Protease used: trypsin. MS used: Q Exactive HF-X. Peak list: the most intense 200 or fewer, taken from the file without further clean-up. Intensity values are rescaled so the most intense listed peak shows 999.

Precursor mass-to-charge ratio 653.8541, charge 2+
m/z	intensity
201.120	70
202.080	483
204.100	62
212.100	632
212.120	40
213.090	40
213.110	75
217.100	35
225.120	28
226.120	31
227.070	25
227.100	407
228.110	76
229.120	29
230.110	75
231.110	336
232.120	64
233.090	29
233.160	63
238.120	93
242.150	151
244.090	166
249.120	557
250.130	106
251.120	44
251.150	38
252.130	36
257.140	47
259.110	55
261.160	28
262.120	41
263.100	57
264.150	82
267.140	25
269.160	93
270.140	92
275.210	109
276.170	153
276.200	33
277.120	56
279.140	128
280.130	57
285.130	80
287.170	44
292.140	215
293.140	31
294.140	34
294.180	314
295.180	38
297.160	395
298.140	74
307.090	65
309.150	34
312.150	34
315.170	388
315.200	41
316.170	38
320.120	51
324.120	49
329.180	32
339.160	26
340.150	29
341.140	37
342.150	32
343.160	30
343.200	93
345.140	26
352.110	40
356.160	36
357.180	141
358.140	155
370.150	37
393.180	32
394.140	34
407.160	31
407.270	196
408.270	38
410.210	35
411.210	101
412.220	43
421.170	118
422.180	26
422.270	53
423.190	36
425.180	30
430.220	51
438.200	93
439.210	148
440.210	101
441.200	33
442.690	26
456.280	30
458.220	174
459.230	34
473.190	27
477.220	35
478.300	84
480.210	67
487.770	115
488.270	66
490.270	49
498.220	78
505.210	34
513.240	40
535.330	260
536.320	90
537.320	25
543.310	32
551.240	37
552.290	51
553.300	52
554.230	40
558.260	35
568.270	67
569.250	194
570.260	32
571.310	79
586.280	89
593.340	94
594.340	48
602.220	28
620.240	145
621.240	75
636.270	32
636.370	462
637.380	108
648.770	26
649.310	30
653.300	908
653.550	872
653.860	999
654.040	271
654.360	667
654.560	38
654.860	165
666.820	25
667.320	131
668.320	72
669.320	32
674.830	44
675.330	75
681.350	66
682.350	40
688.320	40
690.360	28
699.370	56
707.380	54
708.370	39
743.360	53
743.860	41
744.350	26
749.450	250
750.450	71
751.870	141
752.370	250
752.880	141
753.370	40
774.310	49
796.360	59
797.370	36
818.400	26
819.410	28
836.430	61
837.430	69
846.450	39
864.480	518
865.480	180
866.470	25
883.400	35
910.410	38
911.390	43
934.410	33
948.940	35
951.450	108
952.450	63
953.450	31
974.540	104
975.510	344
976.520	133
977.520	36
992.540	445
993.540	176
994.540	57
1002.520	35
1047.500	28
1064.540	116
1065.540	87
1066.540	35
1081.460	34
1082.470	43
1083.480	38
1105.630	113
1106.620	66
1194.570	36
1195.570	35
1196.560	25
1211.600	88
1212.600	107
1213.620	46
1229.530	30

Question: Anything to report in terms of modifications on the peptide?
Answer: No, there is none to report.

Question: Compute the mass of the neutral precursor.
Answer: 1305.694 Da, obtained as 2 × (m/z − 1.00728).

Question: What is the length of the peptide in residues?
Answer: The peptide has 12 residues.

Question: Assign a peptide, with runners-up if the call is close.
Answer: NSIQDITGALFK - 0.99

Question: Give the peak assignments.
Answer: 294.180 [y2]; 407.270 [y3]; 478.300 [y4]; 535.330 [y5]; 636.370 [y6]; 749.450 [y7]; 864.480 [y8]; 992.540 [y9]; 1105.630 [y10]; 202.080 [b2]; 315.170 [b3]; 558.260 [b5]; 276.170 [y2-H2O]; 974.540 [y9-H2O]; 975.510 [y9-NH3]; 487.770 [y9-H2O++]; 297.160 [b3-H2O]; 298.140 [b3-NH3]; 883.400 [b9-NH3]; 287.170 [a3]; 242.150 [GAL internal]; 329.180 [SIQ internal]; 458.220 [QDIT internal]; 295.180 [y2 iso1]; 316.170 [b3 iso1]; 408.270 [y3 iso1]; 488.270 [y9-H2O++ iso1]; 750.450 [y7 iso1]; 865.480 [y8 iso1]; 976.520 [y9-NH3 iso1]; 977.520 [y9-NH3 iso2]; 993.540 [y9 iso1]; 994.540 [y9 iso2]